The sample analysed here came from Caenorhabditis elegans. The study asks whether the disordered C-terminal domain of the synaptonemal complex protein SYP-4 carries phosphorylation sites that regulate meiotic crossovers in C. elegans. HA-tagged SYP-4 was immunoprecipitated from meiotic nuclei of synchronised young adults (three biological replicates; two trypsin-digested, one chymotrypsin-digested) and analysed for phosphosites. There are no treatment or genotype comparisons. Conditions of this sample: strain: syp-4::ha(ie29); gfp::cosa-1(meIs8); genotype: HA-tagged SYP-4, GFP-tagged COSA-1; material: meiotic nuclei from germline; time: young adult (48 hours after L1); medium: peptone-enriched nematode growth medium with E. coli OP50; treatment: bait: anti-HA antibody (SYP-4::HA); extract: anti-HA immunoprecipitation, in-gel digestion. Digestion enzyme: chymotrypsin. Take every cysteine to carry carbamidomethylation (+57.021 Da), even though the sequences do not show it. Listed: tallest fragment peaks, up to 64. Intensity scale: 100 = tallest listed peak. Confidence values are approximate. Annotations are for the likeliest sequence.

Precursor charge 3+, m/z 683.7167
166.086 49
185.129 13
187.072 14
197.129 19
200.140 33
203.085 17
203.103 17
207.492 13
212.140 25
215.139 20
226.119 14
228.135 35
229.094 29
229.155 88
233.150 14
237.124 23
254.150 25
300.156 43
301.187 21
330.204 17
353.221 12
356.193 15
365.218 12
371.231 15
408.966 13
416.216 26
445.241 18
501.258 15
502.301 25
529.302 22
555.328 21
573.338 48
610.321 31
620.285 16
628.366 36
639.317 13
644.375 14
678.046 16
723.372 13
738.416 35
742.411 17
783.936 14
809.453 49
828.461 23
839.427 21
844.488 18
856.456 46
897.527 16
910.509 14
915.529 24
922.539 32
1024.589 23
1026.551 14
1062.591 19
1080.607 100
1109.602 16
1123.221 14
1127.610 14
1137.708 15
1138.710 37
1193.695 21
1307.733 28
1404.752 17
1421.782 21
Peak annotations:
y1 166.09
y2 237.12
y3 365.22
y6 610.32
y7 738.42
y8 809.45
y9 922.54
y11 1080.61
y12 1193.70
y13 1307.73
y14 1421.78
y18^2 910.51
b3 301.19
b4 416.22
b5 529.30
b6 628.37
b7 742.41
b8 856.46
b10 1026.55
b11 1127.61
y11-18 1062.59
y14-17 1404.75
b2-18 212.14
b8-17 839.43
b11-18 1109.60
b16-17^2 783.94
a8 828.46
prec-17^3 678.05
internal IA 185.13
internal AD 187.07
internal TI-18 197.13
internal KA 200.14
internal TI 215.14
internal NL 228.14
internal NN 229.09
internal ADL 300.16
Rank 1: TKADLVNNLGTIAKSGTKAF
P(correct): 99%
Monoisotopic mass: 2048.1266 Da
Matched intensity: 62%
Cleavages seen: 16 of 19
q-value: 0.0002
Source protein: Heat shock protein 90 (hsp-90, Q18688)
Location: 87-106
Taxon: Caenorhabditis elegans